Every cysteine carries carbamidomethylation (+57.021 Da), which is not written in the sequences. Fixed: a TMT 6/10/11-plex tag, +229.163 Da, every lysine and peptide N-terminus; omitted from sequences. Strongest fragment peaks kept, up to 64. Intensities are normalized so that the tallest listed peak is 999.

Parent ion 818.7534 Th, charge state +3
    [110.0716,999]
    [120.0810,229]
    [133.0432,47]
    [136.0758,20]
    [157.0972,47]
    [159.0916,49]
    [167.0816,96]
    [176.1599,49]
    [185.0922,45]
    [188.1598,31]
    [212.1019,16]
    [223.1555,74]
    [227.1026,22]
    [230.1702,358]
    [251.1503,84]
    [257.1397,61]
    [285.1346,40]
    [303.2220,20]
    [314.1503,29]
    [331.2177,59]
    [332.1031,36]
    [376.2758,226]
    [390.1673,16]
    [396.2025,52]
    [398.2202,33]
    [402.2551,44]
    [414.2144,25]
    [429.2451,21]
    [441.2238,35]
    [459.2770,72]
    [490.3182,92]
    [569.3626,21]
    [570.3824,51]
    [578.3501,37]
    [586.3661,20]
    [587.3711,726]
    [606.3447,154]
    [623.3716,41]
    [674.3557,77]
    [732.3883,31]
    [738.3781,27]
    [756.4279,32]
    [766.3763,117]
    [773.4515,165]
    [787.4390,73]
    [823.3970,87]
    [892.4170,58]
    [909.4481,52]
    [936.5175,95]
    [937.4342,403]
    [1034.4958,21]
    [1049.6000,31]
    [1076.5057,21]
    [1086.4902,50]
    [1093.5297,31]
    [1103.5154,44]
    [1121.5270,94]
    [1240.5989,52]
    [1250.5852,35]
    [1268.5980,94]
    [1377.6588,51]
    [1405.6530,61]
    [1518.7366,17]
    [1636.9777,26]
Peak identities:
* 110.0716 = immonium H
* 587.3711 = y3
* 937.4342 = b7
* 230.1702 = tag ion
* 120.0810 = immonium F
* 376.2758 = y1
* 773.4515 = y4
* 606.3447 = b4
* 766.3763 = b5
* 167.0816 = internal PS-H2O
* 936.5175 = y5
* 1268.5980 = b10
* 1121.5270 = b9
* 490.3182 = y2
* 823.3970 = b6
* 251.1503 = internal HL
* 223.1555 = internal HL-CO
* 459.2770 = b3
* 257.1397 = internal FH-CO
* 1405.6530 = b11
* 331.2177 = b1
* 1240.5989 = a10
* 909.4481 = a7
* 1377.6588 = a11
* 159.0916 = immonium W
* 157.0972 = internal PS-CO
* 133.0432 = immonium C(cam)
* 185.0922 = internal PS
* 1103.5154 = b9-H2O
* 402.2551 = b2
* 285.1346 = internal FH
* 578.3501 = a4
* 332.1031 = internal CGN
* 1250.5852 = b10-H2O
* 398.2202 = internal FHL
* 756.4279 = y4-NH3
* 1093.5297 = a9
* 1049.6000 = y6
* 738.3781 = a5
* 414.2144 = internal HLY
* 1034.4958 = b8
* 569.3626 = y3-H2O
* 136.0758 = immonium Y
* 303.2220 = a1
* 1518.7366 = b12
* 212.1019 = internal NP
What it could be:
  TAGFCGNPSFHLYWPNK (prob. 99%)
PTMs: only the fixed ones | Elemental formula: C109[13C]8H166N26[15N]2O28S | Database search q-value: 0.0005 | Protein: Reelin (RELN, P78509) | Protein positions: 3082-3098 | Measured neutral mass: 2453.238 Da | Residues whose order the peaks leave open: none

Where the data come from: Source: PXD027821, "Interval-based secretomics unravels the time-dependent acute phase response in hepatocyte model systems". This one is from Homo sapiens. Protein cleavage by trypsin. Spectra from Q Exactive.